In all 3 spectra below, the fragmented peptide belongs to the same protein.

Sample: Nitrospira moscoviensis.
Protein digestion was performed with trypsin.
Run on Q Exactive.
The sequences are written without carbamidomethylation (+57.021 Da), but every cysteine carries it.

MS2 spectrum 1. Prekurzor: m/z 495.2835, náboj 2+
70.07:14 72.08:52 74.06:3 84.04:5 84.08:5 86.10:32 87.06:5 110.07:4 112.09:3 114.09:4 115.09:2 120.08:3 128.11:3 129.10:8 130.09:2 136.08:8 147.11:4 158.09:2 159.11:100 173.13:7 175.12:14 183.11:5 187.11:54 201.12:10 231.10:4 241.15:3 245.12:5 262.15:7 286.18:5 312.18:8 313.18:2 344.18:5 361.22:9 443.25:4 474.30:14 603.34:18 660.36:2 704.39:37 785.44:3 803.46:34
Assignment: SVVTELVSR
Match probability: 0.99
Annotated peaks: 175.12 is y1; 262.15 is y2; 361.22 is y3; 474.30 is y4; 603.34 is y5; 704.39 is y6; 803.46 is y7; 187.11 is b2; 286.18 is b3; 158.09 is y1-NH3; 245.12 is y2-NH3; 344.18 is y6-NH3++; 159.11 is a2; 173.13 is int(VT-CO); 183.11 is int(VT-H2O); 201.12 is int(VT); 231.10 is int(TE); 443.25 is int(VTEL); 72.08 is imm(V); 74.06 is imm(T); 84.04 is imm(E-H2O); 86.10 is imm(L/I); 112.09 is imm(R-NH3)

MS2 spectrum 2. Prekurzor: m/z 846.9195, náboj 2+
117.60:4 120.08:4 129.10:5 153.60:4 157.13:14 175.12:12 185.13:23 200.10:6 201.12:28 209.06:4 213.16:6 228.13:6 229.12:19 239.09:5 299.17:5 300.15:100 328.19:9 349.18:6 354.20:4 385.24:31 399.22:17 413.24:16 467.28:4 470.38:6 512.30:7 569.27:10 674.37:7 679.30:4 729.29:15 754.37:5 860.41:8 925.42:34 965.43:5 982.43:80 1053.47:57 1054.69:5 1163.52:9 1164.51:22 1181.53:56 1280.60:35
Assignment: ALDIVQAGPVCGYSSR
Match probability: 0.99
Annotated peaks: 175.12 is y1; 349.18 is y3; 569.27 is y5; 729.29 is y6; 925.42 is y8; 982.43 is y9; 1053.47 is y10; 1181.53 is y11; 1280.60 is y12; 185.13 is b2; 300.15 is b3; 413.24 is b4; 512.30 is b5; 1163.52 is y11-H2O; 1164.51 is y11-NH3; 157.13 is a2; 385.24 is a4; 200.10 is int(QA); 201.12 is int(LD-CO); 213.16 is int(IV); 228.13 is int(VQ); 229.12 is int(LD); 299.17 is int(VQA); 328.19 is int(DIV)

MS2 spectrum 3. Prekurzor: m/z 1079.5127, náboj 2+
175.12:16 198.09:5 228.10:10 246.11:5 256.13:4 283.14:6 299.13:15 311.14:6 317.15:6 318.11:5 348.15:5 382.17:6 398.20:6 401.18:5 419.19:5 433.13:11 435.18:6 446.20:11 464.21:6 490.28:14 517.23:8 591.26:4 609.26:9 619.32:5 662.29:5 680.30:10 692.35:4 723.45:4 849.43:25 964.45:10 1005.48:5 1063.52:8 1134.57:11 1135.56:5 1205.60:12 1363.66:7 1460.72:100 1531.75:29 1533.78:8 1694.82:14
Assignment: TGSAFYAPSAAAVDMVEAIMR
Match probability: 0.99
Annotated peaks: 175.12 is y1; 490.28 is y4; 619.32 is y5; 849.43 is y7; 964.45 is y8; 1063.52 is y9; 1134.57 is y10; 1205.60 is y11; 1363.66 is y13; 1460.72 is y14; 1531.75 is y15; 1694.82 is y16; 246.11 is b3; 317.15 is b4; 464.21 is b5; 228.10 is b3-H2O; 299.13 is b4-H2O; 446.20 is b5-H2O; 609.26 is b6-H2O; 680.30 is b7-H2O; 256.13 is int(APS); 283.14 is int(FY-CO); 311.14 is int(FY); 382.17 is int(AFY); 398.20 is int(PSAAA); 419.19 is int(YAPS)

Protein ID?
Malate dehydrogenase (mdh, A0A0K2GHM5).

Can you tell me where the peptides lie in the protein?
ALDIVQAGPVCGYSSR (44-59), SVVTELVSR (102-110), TGSAFYAPSAAAVDMVEAIMR (223-243).

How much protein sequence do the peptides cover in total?
Sequence coverage: 46/312 residues, 15%.